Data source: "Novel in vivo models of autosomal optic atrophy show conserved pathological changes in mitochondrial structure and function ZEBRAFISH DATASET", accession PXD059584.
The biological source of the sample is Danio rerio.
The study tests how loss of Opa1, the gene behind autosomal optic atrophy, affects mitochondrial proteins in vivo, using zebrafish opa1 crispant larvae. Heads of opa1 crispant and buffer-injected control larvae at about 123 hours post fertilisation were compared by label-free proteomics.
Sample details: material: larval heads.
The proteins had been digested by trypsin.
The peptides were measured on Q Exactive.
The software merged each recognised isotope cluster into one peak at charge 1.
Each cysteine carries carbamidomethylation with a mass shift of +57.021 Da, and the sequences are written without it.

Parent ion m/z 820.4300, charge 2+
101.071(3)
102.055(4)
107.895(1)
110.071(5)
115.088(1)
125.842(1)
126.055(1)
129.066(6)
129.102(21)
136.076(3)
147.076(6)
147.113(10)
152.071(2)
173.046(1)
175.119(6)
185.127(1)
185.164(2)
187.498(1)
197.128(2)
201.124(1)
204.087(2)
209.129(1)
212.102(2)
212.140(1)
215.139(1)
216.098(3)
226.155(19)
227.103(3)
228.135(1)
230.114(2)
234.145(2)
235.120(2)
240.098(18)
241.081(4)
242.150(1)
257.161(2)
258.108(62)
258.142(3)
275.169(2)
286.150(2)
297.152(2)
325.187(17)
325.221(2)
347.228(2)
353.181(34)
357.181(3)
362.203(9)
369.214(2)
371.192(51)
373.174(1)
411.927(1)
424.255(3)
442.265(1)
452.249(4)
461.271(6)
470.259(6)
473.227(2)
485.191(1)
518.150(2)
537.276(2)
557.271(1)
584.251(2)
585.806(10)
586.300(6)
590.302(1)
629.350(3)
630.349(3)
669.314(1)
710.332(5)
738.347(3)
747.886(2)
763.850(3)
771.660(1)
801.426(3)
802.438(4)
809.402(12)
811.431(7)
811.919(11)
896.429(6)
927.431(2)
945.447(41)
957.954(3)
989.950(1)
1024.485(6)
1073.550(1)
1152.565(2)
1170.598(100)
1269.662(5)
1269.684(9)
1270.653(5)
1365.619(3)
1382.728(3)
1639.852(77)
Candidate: EQIVPKPEEEVSQK
Est. probability: 0.99
Lower-ranked matches: n/a
Mods: none | Molecular formula: C71H118N18O26 | Calculated monoisotopic mass: 1638.8465 Da | Precursor error: -0.6 ppm | Explained intensity: 77% | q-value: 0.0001 | Measured neutral mass: 1638.845 Da
Identified fragments: imm. Q 101.071, a1 102.055, y1-H2O 129.102, y1 147.113, int. VP 197.128, int. SQ 216.098, int. PK 226.155, int. PE 227.103, a2 230.114, b2-H2O 240.098, b2-NH3 241.081, int. QI 242.150, y2-H2O 257.161, b2 258.108, y2-NH3 258.142, y2 275.169, int. VPK 325.221, b3-H2O 353.181, y3 362.203, b3 371.192, a4 442.265, b4-H2O 452.249, y4 461.271, b4 470.259, y8 2+ 473.227, int. PEEE 485.191, y9 2+ 537.276, int. PEEEV 584.251, y10 2+ 585.806, b10 2+ 590.302, int. PKPEEE 710.332, p-H2O 2+ 811.431, p-NH3 2+ 811.919, y8-H2O 927.431, y8 945.447, y9 1073.550, y10 1170.598, y11 1269.662, y12 1382.728, p 1639.852